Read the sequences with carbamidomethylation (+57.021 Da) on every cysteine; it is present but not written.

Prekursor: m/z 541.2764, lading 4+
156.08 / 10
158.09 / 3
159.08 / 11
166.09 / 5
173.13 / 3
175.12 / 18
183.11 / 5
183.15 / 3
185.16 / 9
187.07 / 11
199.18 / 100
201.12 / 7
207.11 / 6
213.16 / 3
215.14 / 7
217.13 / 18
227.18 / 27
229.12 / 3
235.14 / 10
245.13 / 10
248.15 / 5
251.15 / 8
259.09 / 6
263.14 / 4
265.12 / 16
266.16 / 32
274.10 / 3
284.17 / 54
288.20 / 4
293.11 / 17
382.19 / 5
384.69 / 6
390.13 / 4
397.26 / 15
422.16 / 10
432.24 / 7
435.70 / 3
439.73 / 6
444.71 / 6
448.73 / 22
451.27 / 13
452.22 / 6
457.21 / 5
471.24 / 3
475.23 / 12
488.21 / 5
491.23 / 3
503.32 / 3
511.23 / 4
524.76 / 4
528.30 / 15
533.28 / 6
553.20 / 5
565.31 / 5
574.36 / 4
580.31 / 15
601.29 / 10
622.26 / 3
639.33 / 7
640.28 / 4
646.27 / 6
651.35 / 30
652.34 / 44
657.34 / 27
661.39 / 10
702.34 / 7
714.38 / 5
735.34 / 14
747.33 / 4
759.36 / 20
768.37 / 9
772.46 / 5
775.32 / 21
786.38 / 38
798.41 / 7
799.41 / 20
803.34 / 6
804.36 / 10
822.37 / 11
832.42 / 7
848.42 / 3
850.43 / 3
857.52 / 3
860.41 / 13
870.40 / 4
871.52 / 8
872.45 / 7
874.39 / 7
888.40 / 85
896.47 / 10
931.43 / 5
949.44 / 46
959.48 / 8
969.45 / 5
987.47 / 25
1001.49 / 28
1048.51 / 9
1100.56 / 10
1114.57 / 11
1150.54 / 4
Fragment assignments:
m/z 284.17: y2 +HK
m/z 397.26: y3 +I
m/z 528.30: y4 +M
m/z 657.34: y5 +E
m/z 786.38: y6 +E
m/z 949.44: y7 +Y
m/z 475.23: y7^2
m/z 1048.51: y8 +V
m/z 524.76: y8^2
m/z 227.18: b2 +LL
m/z 1114.57: b10
m/z 266.16: y2-H2O
m/z 639.33: y5-H2O
m/z 768.37: y6-H2O
m/z 384.69: y6-H2O^2
m/z 931.43: y7-H2O
m/z 199.18: a2
m/z 274.10: int DTG
m/z 382.19: int MIH
m/z 390.13: int EEM
m/z 422.16: int YEE
m/z 488.21: int TRDD
m/z 511.23: int EMIH
m/z 553.20: int YEEM
Interpretation: LLITRDDTGEVYEEMIHK
Est. probability: 90%
Explained intensity: 37%
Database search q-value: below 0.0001
Source protein: DNA-directed RNA polymerase subunit beta' (rpoC, B6ENR2)
Protein's organism: Aliivibrio salmonicida
Observed mass: 2161.076 Da

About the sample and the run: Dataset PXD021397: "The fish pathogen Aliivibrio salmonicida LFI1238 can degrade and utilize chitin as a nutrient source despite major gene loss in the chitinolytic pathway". Species: Aliivibrio salmonicida LFI1238. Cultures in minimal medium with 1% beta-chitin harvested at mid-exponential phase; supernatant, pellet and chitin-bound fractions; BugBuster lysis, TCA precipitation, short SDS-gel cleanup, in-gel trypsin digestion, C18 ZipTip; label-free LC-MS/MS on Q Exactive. Experimental condition: strain: LFI1238; medium: minimal medium with 1% beta-chitin as sole carbon source; time: mid-exponential phase. Proteins were subjected to digestion with trypsin. Instrument used: Q Exactive. Fragmentation used: HCD.